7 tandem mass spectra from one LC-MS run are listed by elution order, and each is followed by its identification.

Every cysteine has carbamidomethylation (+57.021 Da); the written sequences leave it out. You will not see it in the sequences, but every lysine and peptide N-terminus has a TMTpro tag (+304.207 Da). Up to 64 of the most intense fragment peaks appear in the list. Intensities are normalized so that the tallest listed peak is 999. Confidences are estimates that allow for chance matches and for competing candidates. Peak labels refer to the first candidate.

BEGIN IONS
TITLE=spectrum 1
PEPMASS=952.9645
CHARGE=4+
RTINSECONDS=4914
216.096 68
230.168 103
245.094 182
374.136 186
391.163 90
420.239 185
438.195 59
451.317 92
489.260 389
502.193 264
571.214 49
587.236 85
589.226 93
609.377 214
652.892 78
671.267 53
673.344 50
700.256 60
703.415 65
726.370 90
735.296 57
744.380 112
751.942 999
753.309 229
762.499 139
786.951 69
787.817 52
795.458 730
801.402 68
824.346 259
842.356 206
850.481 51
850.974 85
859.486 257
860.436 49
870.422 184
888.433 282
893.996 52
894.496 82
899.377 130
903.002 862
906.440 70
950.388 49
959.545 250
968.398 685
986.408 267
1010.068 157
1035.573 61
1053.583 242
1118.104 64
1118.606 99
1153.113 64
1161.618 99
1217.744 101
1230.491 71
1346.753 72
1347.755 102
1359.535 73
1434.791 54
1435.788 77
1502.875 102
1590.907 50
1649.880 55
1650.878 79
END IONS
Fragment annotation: int(QS) (216.096) | int(PM(ox)) (245.094) | int(PM(ox)E) (374.136) | b(1) (420.239) | y(1) (451.317) | b(2)-H3PO4 (489.260) | int(PM(ox)EQ) (502.193) | b(2) (587.236) | int(PM(ox)EQS) (589.226) | y(8) 2+ (609.377) | y(9) 2+ (652.892) | b(4)-H3PO4 (673.344) | y(10) 2+ (703.415) | b(5)-H3PO4 (744.380) | y(11) 2+ (751.942) | b(4)-H2O (753.309) | y(4) (762.499) | y(12)-NH3 2+ (786.951) | y(12) 2+ (795.458) | b(6)-H3PO4 (801.402) | b(5)-H2O (824.346) | b(5) (842.356) | y(13)-H2O 2+ (850.481) | y(13)-NH3 2+ (850.974) | y(13) 2+ (859.486) | b(7)-H3PO4 (888.433) | y(14)-H2O 2+ (893.996) | y(14)-NH3 2+ (894.496) | b(6) (899.377) | y(14) 2+ (903.002) | y(15) 2+ (959.545) | b(7)-H2O (968.398) | b(7) (986.408) | y(16) 2+ (1010.068) | y(17) 2+ (1053.583) | y(18) 2+ (1118.104) | y(18) 2+ iso1 (1118.606) | y(19)-NH3 2+ (1153.113) | y(19) 2+ (1161.618) | y(8) (1217.744) | b(9) (1230.491) | b(10) (1359.535) | y(11) (1502.875)
Proposed peptides:
* DS(ph)PSAGSPM(ox)EQSESTLSQSPTSPTTRPTLK, 99%

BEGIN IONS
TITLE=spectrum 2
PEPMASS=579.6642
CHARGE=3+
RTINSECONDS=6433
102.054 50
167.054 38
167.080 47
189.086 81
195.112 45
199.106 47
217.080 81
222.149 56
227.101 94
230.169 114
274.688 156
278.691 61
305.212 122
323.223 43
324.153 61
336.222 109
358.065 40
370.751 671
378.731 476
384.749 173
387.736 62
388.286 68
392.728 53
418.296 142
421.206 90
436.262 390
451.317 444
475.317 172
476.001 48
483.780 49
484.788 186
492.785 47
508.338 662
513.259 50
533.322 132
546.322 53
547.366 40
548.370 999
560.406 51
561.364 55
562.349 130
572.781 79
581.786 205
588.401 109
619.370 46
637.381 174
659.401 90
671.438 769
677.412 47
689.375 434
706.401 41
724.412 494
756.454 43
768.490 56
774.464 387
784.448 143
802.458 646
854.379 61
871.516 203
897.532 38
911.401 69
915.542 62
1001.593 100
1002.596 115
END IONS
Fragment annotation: imm E (102.054) | int(PP) (195.112) | int(PE-CO) (199.106) | int(PE) (227.101) | y(2) 2+ (274.688) | cleaved tag (305.212) | int(PPE) (324.153) | y(4)-H2O 2+ (378.731) | y(4) 2+ (387.736) | b(1) (418.296) | int(PPPE) (421.206) | y(5) 2+ (436.262) | y(1) (451.317) | b(2) (475.317) | y(6) 2+ (484.788) | y(2) (548.370) | a(3) (560.406) | b(3) (588.401) | y(3)-H2O (659.401) | b(4)-H3PO4 (671.438) | y(3) (677.412) | y(4)-H2O (756.454) | b(5)-H3PO4 (768.490) | y(4) (774.464) | y(5) (871.516)
Proposed peptides:
* LGLT(ph)PPPEPK, 99%

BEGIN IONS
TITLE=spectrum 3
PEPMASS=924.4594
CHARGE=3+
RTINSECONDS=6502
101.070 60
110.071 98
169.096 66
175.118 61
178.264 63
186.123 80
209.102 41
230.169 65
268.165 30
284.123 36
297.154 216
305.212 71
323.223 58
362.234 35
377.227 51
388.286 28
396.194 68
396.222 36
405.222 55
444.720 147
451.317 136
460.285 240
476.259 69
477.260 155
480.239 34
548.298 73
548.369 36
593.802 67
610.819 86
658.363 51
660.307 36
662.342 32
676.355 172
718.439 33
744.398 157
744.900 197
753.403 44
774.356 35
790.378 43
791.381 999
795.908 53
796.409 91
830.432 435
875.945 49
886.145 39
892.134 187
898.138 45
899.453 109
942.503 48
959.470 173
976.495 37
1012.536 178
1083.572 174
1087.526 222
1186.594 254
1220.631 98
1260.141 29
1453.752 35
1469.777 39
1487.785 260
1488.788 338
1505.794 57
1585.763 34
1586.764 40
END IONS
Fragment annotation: imm Q (101.070) | imm H (110.071) | int(PA) (169.096) | y(1) (175.118) | y(3)-H2O 2+ (186.123) | int(HA) (209.102) | int(PGL) (268.165) | int(DPA) (284.123) | int(PAQ) (297.154) | cleaved tag (305.212) | b(1) (362.234) | int(PAQV) (396.222) | int(PGLH) (405.222) | y(4) (460.285) | int(PGLHA) (476.259) | b(2) (477.260) | b(3) (548.298) | y(12)-H3PO4 2+ (610.819) | y(6) (662.342) | b(4) (676.355) | y(15)-H3PO4 2+ (744.398) | y(15)-H3PO4 2+ iso1 (744.900) | b(5)-NH3 (774.356) | b(5) (791.381) | b(13) 2+ (795.908) | b(13) 2+ iso1 (796.409) | y(8) (830.432) | y(9)-H3PO4 (899.453) | b(7) (959.470) | y(10)-H3PO4 (1012.536) | y(11)-H3PO4 (1083.572) | b(8) (1087.526) | b(9) (1186.594) | y(12)-H3PO4 (1220.631) | b(12) (1453.752) | y(15)-H3PO4 (1487.785) | y(15)-H3PO4 iso1 (1488.788) | y(15) (1585.763) | y(15) iso1 (1586.764)
Proposed peptides:
* GDAQDPAQVPGLHALS(ph)PASDATLR, 99%

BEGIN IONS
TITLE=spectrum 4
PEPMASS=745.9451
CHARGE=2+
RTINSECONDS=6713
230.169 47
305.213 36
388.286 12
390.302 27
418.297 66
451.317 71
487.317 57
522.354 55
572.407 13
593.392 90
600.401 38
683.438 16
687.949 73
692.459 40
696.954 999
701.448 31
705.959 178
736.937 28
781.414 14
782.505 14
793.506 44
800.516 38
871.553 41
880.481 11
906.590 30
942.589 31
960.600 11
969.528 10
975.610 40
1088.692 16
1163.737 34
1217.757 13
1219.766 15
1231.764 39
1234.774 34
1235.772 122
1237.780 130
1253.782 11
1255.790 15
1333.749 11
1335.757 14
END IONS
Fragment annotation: cleaved tag (305.213) | a(1) (390.302) | b(1) (418.297) | y(1) (451.317) | b(2)-H3PO4 (487.317) | y(2) (522.354) | y(3) (593.392) | b(3)-H3PO4 (600.401) | y(4) (692.459) | prec-H3PO4 2+ (696.954) | b(4)-H3PO4 (701.448) | prec-H2O 2+ (736.937) | b(4)-H2O (781.414) | y(5) (793.506) | b(5)-H3PO4 (800.516) | b(6)-H3PO4 (871.553) | b(5)-H2O (880.481) | y(6) (906.590) | b(7)-H3PO4 (942.589) | b(6) (969.528) | y(7)-H3PO4 (975.610)
Proposed peptides:
* IS(ph)LTVAAK, 99%

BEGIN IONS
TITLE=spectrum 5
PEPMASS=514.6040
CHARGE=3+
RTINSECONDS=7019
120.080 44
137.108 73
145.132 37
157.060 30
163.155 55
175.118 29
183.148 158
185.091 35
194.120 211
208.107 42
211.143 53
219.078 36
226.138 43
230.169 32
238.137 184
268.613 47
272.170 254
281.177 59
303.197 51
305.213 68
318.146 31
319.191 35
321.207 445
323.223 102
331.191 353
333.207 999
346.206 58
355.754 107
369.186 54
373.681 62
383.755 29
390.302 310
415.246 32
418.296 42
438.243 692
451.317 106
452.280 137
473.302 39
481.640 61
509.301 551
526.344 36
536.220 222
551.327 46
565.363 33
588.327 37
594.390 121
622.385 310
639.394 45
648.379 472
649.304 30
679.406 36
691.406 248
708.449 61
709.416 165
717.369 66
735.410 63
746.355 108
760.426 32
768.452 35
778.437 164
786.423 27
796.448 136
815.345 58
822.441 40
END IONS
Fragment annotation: imm F (120.080) | y(1) (175.118) | int(PL-CO) (183.148) | int(SP) (185.091) | int(PL) (211.143) | y(4) 2+ (268.613) | y(2) (272.170) | cleaved tag (305.213) | y(6) 2+ (373.681) | y(4)-H3PO4 (438.243) | b(1) (452.280) | b(2) (509.301) | y(4) (536.220) | y(5)-H3PO4 (551.327) | a(3) (594.390) | b(3) (622.385) | y(6)-H3PO4 (648.379) | y(5) (649.304) | b(4)-H2O (691.406) | b(4) (709.416) | y(7)-H3PO4 (735.410) | y(6) (746.355) | a(5) (768.452) | b(5)-H2O (778.437) | b(5) (796.448) | y(8)-H3PO4 (822.441)
Proposed peptides:
* FGLSSPLPS(ph)PR, 98%

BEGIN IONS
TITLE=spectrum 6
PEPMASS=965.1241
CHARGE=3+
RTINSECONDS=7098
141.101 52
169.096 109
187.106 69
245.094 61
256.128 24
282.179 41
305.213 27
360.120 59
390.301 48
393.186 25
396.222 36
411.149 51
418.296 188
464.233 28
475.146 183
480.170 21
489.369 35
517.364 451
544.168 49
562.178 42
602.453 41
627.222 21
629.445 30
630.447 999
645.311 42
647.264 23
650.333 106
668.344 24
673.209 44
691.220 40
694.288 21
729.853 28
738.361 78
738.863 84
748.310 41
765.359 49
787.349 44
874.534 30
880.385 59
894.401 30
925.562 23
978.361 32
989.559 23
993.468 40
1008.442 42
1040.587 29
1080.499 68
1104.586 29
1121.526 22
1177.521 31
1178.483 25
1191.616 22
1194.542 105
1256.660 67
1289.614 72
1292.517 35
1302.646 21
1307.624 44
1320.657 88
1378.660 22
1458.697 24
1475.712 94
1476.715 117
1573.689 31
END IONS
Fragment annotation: y(2)-H2O (169.096) | y(2) (187.106) | int(PM(ox)) (245.094) | y(3)-H3PO4 (256.128) | int(PAL) (282.179) | cleaved tag (305.213) | int(PM(ox)D) (360.120) | a(1) (390.301) | y(4)-H3PO4 (393.186) | int(PALN) (396.222) | b(1) (418.296) | int(PM(ox)DD) (475.146) | a(2) (489.369) | b(2) (517.364) | int(PM(ox)DDS) (562.178) | a(3) (602.453) | b(3) (630.447) | y(5) (647.264) | y(6)-H3PO4 (650.333) | int(PM(ox)DDSE) (691.220) | y(14)-H3PO4 2+ (738.361) | y(14)-H3PO4 2+ iso1 (738.863) | y(6) (748.310) | y(7)-H3PO4 (765.359) | y(14) 2+ (787.349) | b(5) (874.534) | y(8)-H3PO4 (880.385) | b(6)-CH4SO (925.562) | y(8) (978.361) | b(6) (989.559) | y(9)-H3PO4 (993.468) | b(7)-CH4SO (1040.587) | y(10)-H3PO4 (1080.499) | b(7) (1104.586) | y(10) (1178.483) | b(8) (1191.616) | y(11)-H3PO4 (1194.542) | b(9)-CH4SO (1256.660) | y(11) (1292.517) | b(9)-H2O (1302.646) | y(12)-H3PO4 (1307.624) | b(9) (1320.657) | y(13)-H3PO4 (1378.660) | y(14)-H3PO4 (1475.712) | y(14)-H3PO4 iso1 (1476.715) | y(14) (1573.689)
Proposed peptides:
* LVLPM(ox)DDSEPALNSLDDTRHS(ph)PA, 98%

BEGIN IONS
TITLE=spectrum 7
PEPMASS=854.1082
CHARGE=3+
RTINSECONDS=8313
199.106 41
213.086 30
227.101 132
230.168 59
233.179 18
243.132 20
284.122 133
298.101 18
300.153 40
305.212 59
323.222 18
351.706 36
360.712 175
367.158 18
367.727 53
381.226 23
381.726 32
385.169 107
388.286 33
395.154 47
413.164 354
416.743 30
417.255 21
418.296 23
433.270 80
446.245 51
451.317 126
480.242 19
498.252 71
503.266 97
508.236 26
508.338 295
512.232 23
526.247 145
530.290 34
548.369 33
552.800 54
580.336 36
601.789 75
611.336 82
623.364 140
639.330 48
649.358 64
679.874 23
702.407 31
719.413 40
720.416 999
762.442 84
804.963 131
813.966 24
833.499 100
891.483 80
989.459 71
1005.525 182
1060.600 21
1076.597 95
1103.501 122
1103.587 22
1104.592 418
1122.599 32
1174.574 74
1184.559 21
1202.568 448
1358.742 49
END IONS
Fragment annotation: int(PE-CO) (199.106) | int(PD) (213.086) | int(PE) (227.101) | int(LE) (243.132) | int(PEG) (284.122) | int(GEL) (300.153) | cleaved tag (305.212) | y(4)-H2O 2+ (351.706) | y(4) 2+ (360.712) | int(PEGE) (413.164) | y(5) 2+ (417.255) | b(1) (433.270) | y(1) (451.317) | y(2) (508.338) | int(PEGEL) (526.247) | b(2) (580.336) | y(3) (623.364) | int(PEGELL) (639.330) | b(3)-H3PO4 (649.358) | y(10) 2+ (679.874) | y(4)-H2O (702.407) | y(4) (720.416) | b(4)-H3PO4 (762.442) | y(5) (833.499) | b(5)-H3PO4 (891.483) | b(5) (989.459) | b(6)-H3PO4 (1005.525) | b(6) (1103.501) | b(7)-H3PO4 (1104.592) | a(7) (1174.574) | b(7)-H2O (1184.559) | b(7) (1202.568) | y(10) (1358.742)
Proposed peptides:
* QFS(ph)LENVPEGELLPDGK, 98%

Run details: Sample details: fraction: 6. The enzyme used for digestion was trypsin. Fragmentation: HCD.